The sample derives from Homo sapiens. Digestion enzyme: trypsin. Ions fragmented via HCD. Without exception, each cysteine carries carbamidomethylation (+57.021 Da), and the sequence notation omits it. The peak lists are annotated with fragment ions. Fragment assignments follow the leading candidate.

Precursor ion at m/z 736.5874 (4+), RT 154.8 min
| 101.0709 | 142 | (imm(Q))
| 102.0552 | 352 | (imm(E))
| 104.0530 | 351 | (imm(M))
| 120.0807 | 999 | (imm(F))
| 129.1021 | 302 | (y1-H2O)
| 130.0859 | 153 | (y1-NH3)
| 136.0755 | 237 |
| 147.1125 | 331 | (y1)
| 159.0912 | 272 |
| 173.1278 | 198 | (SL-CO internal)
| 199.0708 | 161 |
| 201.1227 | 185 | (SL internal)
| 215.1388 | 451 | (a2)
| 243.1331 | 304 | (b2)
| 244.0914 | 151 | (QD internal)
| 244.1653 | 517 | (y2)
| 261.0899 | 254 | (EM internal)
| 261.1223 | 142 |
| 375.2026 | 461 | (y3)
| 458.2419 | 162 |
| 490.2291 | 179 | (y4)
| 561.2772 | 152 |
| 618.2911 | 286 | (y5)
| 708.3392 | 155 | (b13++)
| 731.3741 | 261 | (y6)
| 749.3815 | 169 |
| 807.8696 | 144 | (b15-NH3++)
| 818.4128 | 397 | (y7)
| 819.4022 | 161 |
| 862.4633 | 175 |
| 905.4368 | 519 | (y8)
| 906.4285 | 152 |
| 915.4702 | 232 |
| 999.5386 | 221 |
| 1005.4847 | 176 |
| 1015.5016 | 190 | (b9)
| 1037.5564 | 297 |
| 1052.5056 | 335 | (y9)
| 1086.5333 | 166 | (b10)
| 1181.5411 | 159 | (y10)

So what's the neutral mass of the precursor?
Taking the proton mass 1.00728 off the m/z and then multiplying by 4 gives 2942.320 Da.

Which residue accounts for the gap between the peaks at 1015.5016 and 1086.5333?
gap=71.0317; residue=alanine (A); residue mass=71.0371

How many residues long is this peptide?
Residues: 26.

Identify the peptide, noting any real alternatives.
LEDSEVRSVASNQSEMEFSSLQDMPK
Estimated probability: 0.99
Close rivals: nothing close

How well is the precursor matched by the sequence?
Since the calculated m/z is 736.5891, the error works out to -2.3 ppm.

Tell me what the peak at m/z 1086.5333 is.
That peak, m/z 1086.5333, is b10: the first 10 residues (LEDSEVRSVA), charge 1+.

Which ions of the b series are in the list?
b2, b9, b10 and b13.